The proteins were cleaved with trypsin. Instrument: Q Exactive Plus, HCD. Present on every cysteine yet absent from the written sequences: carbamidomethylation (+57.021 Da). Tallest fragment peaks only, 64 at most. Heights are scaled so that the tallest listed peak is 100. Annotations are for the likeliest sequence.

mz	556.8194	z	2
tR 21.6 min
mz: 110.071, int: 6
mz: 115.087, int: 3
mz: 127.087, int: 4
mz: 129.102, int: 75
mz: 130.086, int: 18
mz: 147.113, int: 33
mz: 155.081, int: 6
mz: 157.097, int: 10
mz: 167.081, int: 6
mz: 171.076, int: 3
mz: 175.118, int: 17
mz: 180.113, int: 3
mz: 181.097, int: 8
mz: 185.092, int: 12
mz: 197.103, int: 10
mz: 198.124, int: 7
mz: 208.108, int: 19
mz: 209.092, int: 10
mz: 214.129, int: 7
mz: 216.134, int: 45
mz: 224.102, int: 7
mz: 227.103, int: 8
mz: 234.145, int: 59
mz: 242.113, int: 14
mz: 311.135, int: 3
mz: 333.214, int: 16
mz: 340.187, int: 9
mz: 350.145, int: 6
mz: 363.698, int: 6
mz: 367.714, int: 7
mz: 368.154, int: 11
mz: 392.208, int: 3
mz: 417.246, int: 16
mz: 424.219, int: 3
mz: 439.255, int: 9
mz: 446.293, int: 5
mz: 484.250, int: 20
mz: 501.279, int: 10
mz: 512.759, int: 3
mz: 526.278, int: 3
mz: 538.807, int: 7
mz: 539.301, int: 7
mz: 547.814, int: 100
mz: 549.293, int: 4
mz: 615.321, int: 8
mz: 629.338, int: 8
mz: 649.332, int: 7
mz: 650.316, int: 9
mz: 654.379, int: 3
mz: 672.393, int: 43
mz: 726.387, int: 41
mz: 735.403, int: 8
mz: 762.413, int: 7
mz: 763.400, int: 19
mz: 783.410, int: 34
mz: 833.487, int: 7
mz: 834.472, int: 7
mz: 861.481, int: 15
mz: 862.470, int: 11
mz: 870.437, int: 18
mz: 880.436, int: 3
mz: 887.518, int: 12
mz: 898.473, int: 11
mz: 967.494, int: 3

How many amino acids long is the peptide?
10 amino acid residues.

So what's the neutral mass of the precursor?
1111.624 Da, where the mass equals 2 times (m/z − 1.00728).

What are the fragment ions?
precursor-18^2: 547.814
y1-18: 129.102
y2: 234.145
y2-18: 216.134
y6: 672.393
y1: 147.113
b2-18: 208.108
b7-17: 763.400
y1-17: 130.086
y3: 333.214
b8-18: 861.481
internal PS: 185.092
y8: 887.518
b8-17: 862.470
b2-17: 209.092
internal PS-28: 157.097
internal PEIV: 439.255
internal PEI: 340.187
b6-17: 650.316
internal PE: 227.103
a2: 198.124
b6-18: 649.332
b7-18: 762.413
internal PS-18: 167.081
y4: 446.293
b4-17: 424.219
y6-18: 654.379

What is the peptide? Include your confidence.
QPSKPEIVSK (confident, 99%)